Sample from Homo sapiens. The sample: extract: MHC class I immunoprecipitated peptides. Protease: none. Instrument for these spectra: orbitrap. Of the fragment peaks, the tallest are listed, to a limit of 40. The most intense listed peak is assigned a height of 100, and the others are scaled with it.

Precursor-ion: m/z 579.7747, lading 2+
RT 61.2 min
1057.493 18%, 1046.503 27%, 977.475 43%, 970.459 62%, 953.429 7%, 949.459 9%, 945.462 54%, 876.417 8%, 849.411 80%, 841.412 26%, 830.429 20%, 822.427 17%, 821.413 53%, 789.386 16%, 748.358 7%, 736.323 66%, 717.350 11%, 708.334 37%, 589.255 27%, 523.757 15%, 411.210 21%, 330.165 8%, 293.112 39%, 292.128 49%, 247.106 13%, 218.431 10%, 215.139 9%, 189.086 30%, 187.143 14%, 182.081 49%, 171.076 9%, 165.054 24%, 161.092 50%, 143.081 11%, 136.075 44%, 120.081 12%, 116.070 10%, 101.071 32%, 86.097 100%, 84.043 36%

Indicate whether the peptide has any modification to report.
No modifications to list.

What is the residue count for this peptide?
It has 9 residues.

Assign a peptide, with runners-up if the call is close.
TSEDRFIQY
P(correct): 99%

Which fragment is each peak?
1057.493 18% y8, 1046.503 27% none, 977.475 43% b8, 970.459 62% y7, 953.429 7% y7-NH3, 949.459 9% none, 945.462 54% none, 876.417 8% none, 849.411 80% b7, 841.412 26% y6, 830.429 20% none, 822.427 17% none, 821.413 53% a7, 789.386 16% none, 748.358 7% none, 736.323 66% b6, 717.350 11% none, 708.334 37% a6, 589.255 27% b5, 523.757 15% none, 411.210 21% none, 330.165 8% none, 293.112 39% y2-NH3, 292.128 49% y2-H2O, 247.106 13% none, 218.431 10% none, 215.139 9% none, 189.086 30% b2, 187.143 14% none, 182.081 49% y1, 171.076 9% b2-H2O, 165.054 24% none, 161.092 50% a2, 143.081 11% none, 136.075 44% imm Y, 120.081 12% imm F, 116.070 10% none, 101.071 32% imm Q, 86.097 100% imm L/I, 84.043 36% imm E-H2O